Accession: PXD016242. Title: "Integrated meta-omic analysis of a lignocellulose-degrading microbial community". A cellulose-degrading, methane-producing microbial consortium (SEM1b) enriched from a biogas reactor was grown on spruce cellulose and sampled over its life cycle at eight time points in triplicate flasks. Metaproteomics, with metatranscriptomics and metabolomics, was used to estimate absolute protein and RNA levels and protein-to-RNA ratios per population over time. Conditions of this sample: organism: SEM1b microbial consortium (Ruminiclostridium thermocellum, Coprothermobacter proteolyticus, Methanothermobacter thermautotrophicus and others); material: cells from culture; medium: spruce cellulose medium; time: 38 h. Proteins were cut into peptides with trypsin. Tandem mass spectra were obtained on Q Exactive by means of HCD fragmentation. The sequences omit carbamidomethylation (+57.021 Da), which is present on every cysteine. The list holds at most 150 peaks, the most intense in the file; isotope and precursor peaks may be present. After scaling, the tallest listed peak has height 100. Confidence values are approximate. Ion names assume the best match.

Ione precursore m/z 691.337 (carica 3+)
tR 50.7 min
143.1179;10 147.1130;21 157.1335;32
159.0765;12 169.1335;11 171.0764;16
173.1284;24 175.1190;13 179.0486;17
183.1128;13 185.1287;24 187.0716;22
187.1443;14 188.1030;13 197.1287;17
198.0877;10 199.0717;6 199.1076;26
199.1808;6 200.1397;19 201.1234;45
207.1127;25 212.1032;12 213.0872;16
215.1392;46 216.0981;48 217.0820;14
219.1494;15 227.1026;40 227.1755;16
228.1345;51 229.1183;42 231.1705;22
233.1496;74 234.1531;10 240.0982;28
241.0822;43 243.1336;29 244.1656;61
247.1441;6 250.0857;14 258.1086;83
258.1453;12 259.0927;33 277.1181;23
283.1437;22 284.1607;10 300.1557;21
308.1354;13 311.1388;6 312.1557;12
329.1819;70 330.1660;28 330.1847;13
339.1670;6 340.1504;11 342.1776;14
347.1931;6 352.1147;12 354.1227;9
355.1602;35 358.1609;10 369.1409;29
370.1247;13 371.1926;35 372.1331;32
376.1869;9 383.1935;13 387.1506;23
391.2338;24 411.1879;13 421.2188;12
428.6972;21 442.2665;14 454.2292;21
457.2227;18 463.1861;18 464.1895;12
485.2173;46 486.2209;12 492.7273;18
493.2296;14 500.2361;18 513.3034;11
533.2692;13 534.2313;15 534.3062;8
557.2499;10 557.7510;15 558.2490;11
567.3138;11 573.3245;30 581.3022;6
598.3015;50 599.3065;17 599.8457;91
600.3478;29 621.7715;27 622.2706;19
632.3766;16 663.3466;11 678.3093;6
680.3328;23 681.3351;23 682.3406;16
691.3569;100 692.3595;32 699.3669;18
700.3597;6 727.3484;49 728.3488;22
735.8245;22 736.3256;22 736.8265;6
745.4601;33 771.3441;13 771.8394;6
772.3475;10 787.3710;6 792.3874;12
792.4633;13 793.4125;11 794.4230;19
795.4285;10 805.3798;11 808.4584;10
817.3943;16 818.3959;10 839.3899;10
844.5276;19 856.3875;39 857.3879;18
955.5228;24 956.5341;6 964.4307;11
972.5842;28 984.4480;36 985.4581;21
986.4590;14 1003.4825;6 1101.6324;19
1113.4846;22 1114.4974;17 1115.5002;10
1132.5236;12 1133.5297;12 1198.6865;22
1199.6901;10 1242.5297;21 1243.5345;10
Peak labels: DAA internal = 258.11 | y2 = 233.15 | y3-H2O = 329.18 | b5 = 598.30 | b6 = 727.35 | b4 = 485.22 | y2-H2O = 215.14 | b7 = 856.39 | b8 = 984.45 | LDAA internal = 371.19 | b3 = 372.13 | EEQ-H2O internal = 369.14 | y3-NH3 = 330.17 | b10²⁺ = 621.77 | EEQ internal = 387.15 | b12²⁺+i = 736.33 | b9 = 1113.48 | b6+i = 728.35 | b12²⁺ = 735.82 | b10 = 1242.53 | b7²⁺ = 428.70 | b8+i = 985.46 | LDA internal = 300.16 | b10²⁺+i = 622.27 | a4 = 457.22 | y7-H2O = 699.37 | b7+i = 857.39 | b8²⁺ = 492.73 | LEEQ internal = 500.24 | b5+i = 599.31 | b9+i = 1114.50 | b2-CH4SO = 171.08 | b8²⁺+i = 493.23 | y4-H2O = 442.27 | b8+2i = 986.46 | b13²⁺ = 771.34 | b3-CH4SO = 308.14 | y3-H2O+i = 330.18 | b4+i = 486.22 | b4-CH4SO = 421.22 | b7-CH4SO = 792.39 | y5-H2O = 513.30 | ELD-H2O internal = 340.15 | b6-CH4SO = 663.35 | b13²⁺+2i = 772.35 | y2+i = 234.15 | b9+2i = 1115.50 | b10+i = 1243.53 | b9²⁺ = 557.25 | ELD internal = 358.16 | b3-H2O = 354.12 | b5-CH4SO = 534.31 | b12²⁺+2i = 736.83 | b11²⁺ = 678.31 | b13²⁺+i = 771.84 | y3 = 347.19
Suggested sequence: SM(+15.99)HLLEEQEELDAALNTL, likely; or SM(+15.99)HLLEEQEELDAAINTL, long shot
Precursor neutral mass: 2070.989 Da